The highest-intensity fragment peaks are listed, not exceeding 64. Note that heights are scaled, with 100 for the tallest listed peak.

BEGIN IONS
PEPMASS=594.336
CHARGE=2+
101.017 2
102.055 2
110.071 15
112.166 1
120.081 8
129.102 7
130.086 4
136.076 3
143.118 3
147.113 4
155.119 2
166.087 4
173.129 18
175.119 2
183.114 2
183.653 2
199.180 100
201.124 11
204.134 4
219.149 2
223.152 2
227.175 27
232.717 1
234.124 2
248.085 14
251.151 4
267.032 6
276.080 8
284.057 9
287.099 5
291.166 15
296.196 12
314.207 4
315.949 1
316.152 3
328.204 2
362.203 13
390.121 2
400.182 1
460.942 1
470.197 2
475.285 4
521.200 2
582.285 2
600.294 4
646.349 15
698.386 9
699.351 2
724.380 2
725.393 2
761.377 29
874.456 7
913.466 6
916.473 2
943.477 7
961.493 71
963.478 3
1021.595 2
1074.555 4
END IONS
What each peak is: 147.11: y1 +K, 204.13: y2 +G, 291.17: y3 +S, 362.20: y4 +A, 475.29: y5 +L, 646.35: y7 +GN, 761.38: y8 +D, 874.46: y9 +I, 961.49: y10 +S, 227.18: b2 +II, 314.21: b3 +S, 129.10: y1-H2O, 130.09: y1-NH3, 943.48: y10-H2O, 296.20: b3-H2O, 199.18: a2, 173.13: internal-IS-CO, 183.11: internal-IS-H2O, 201.12: internal-IS, 287.10: internal-DGN, 316.15: internal-SID, 400.18: internal-IDGN
Likeliest peptide: IISIDGNLASGK
Probability correct: 99%
Lower-ranked matches: nothing close
PTMs: none | Calculated monoisotopic mass: 1186.6558 Da | Share of listed intensity explained: 73% | Cleavages seen: 9 of 11 | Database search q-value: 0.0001 | Protein: NADH dehydrogenase [ubiquinone] 1 alpha subcomplex subunit 10, mitochondrial (ndufa10, Q6PBM0) | Neutral mass: 1186.657 Da | Residues whose order the peaks leave open: G6-N7

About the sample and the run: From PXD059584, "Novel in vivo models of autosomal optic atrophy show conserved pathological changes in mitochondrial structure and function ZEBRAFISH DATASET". The sample originates from Danio rerio. Peptides were produced with trypsin as the protease. Note that the instrument was Q Exactive. The software merged each recognised isotope cluster into one peak at charge 1.